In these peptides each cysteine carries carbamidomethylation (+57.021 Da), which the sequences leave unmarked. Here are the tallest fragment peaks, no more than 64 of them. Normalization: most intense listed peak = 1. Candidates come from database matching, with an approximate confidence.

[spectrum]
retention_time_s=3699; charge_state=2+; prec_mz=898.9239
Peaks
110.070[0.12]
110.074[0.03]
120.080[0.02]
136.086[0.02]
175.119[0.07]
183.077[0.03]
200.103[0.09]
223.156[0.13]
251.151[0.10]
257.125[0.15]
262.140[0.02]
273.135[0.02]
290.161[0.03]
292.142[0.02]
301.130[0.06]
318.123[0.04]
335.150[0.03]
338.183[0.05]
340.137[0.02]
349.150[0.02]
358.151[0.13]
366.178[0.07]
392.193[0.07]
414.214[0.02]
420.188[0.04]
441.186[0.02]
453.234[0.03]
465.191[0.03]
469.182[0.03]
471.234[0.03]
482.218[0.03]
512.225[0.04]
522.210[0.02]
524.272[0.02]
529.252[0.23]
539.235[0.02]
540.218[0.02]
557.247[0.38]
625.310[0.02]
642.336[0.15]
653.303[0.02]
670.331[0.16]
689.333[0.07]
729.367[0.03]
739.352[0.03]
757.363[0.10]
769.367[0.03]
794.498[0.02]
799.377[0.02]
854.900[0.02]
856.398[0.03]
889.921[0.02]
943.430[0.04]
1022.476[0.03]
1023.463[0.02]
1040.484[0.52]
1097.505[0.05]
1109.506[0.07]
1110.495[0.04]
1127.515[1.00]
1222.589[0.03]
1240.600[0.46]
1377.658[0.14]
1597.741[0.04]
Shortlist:
- AQGYHISPSSSSLFCR, probability 0.99
Mods: only the fixed ones; Elemental formula: C77H117N23O25S; Error: +1.2 ppm; Explained intensity: 92%; Organism: Homo sapiens; Measured neutral mass: 1795.833 Da
Peaks accounted for:
* 110.070 = imm(H)
* 120.080 = imm(F)
* 175.119 = y1
* 183.077 = b2-NH3
* 200.103 = b2
* 223.156 = int. HI-CO
* 251.151 = int. HI
* 257.125 = b3
* 273.135 = int. YH-CO
* 301.130 = int. YH
* 318.123 = y2-NH3
* 335.150 = y2
* 338.183 = int. HIS
* 349.150 = int. QGY
* 358.151 = int. GYH
* 392.193 = a4
* 414.214 = int. YHI
* 420.188 = b4
* 465.191 = y3-NH3
* 471.234 = int. GYHI
* 482.218 = y3
* 529.252 = a5
* 539.235 = b5-H2O
* 540.218 = b5-NH3
* 557.247 = b5
* 642.336 = a6
* 653.303 = b6-NH3
* 670.331 = b6
* 689.333 = y12++
* 729.367 = a7
* 739.352 = b7-H2O
* 757.363 = b7
* 769.367 = y6
* 799.377 = y14++
* 854.900 = y15-NH3++
* 856.398 = y7
* 889.921 = prec-H2O++
* 943.430 = y8
* 1022.476 = y9-H2O
* 1023.463 = y9-NH3
* 1040.484 = y9
* 1097.505 = b11-H2O
* 1109.506 = y10-H2O
* 1110.495 = y10-NH3
* 1127.515 = y10
* 1222.589 = y11-H2O
* 1240.600 = y11
* 1377.658 = y12
* 1597.741 = y14

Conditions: The specimen is from Homo sapiens. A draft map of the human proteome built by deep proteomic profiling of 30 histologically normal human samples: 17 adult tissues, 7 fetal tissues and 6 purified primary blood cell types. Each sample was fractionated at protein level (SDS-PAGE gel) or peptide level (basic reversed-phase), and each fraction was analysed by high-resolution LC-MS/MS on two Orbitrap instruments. Sample conditions: clinical group: histologically normal; time: fetal; material: placenta; extract: basic reversed-phase peptide fractionation; method: basic reversed-phase fractionation, LTQ Orbitrap Elite; fraction: 20. Ion dissociation was performed by HCD.